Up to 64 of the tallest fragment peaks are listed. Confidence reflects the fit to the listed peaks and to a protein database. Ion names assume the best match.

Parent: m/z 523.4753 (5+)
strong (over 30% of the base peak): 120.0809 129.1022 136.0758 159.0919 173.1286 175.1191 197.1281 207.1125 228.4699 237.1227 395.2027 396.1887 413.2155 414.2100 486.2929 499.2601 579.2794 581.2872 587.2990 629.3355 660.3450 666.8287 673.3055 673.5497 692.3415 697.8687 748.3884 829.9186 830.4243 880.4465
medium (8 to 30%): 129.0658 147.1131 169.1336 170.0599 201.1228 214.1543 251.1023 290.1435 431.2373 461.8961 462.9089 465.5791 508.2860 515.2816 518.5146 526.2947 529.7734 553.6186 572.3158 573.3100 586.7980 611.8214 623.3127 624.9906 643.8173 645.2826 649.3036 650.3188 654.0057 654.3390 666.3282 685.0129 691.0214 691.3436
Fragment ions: [(175.12, "y1 +R"), (486.29, "y8++"), (572.32, "y10++ +GD"), (629.34, "y11++ +N"), (697.87, "y12++ +H"), (465.58, "y12+++"), (748.39, "y13++ +T"), (499.26, "y13+++"), (829.92, "y14++ +Y"), (553.62, "y14+++"), (880.45, "y15++ +T"), (587.30, "y15+++"), (624.99, "y16+++ +I"), (654.01, "y17+++ +S"), (413.22, "b5"), (526.29, "b6 +I"), (395.20, "b5-H2O"), (396.19, "b5-NH3"), (508.29, "b6-H2O"), (214.15, "a2"), (136.08, "immonium Y"), (654.34, "y17+++ isotope"), (830.42, "y14++ isotope")]
Interpretation: QIGGGIQSITYTHNGDISRKPNTR
Confidence: 99%
Alternative assignments: none
Error: -0.7 ppm; Explained intensity: 42%; Protein: DNA-directed RNA polymerase, mitochondrial (POLRMT, O00411); Location: 1090-1113; Organism: Homo sapiens; Precursor neutral mass: 2612.340 Da; Order not shown by the fragments: Q1-G5, G15-D16, I17-T23

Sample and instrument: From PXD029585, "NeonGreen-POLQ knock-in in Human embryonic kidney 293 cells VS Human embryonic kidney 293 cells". The sample under study is from Homo sapiens. Sample details: strain: HEK-293T; material: nuclear extract; extract: mNeonGreen-Trap immunoprecipitation. Peptides were generated by digestion with trypsin. Mass spectrometer: Orbitrap Exploris 480. Fragmentation method: HCD.